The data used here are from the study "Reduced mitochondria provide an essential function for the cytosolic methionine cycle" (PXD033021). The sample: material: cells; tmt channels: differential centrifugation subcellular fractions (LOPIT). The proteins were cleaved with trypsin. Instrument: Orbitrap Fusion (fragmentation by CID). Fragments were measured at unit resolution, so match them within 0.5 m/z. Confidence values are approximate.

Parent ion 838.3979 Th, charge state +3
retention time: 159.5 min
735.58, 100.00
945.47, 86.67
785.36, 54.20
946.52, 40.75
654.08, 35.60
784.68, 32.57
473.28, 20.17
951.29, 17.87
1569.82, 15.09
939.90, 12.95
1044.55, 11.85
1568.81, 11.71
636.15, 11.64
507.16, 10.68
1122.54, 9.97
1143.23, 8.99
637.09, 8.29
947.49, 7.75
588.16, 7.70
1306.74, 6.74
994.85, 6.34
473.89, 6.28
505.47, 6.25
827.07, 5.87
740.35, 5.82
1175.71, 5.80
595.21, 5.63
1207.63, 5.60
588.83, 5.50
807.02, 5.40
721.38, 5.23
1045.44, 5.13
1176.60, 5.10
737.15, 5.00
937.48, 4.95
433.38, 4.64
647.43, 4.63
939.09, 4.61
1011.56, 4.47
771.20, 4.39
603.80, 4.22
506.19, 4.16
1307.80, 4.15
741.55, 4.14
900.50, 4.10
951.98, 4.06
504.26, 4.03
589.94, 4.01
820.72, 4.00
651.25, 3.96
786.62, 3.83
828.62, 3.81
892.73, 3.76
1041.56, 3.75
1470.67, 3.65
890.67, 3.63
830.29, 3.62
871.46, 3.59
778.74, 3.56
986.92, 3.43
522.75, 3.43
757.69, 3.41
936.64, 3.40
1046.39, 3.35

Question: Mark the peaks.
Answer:
y8^2: 473.28
y4: 507.16
y9^2: 522.75
y5: 636.15
b9^2: 654.08
b10^2 or y6: 735.58
b11^2: 785.36
b6: 900.50
b14^2: 939.90
y8: 945.47
y8 iso1: 946.52
y16^2: 986.92
y9: 1044.55
y9 iso1: 1045.44
b8: 1175.71
b8 iso1: 1176.60
y10: 1207.63
b9: 1306.74
b9 iso1: 1307.80
b11: 1568.81

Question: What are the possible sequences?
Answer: (tmt)-LPTLDMC(cam)DMYVPLVEGC(cam)DR
How sure: confident
Alternatives: none found

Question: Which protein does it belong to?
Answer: Oligoendopeptidase F (PAPYR_8097, A0ABQ8UG04), residues 294 to 312.

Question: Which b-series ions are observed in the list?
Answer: b6, b8, b9, b11 and b14.

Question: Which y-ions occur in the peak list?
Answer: y4, y5, y8, y9, y10 and y16.

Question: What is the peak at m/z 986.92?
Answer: That's y16^2 at m/z 986.92, in other words the last 16 residues (LDMCDMYVPLVEGCDR), charge 2+.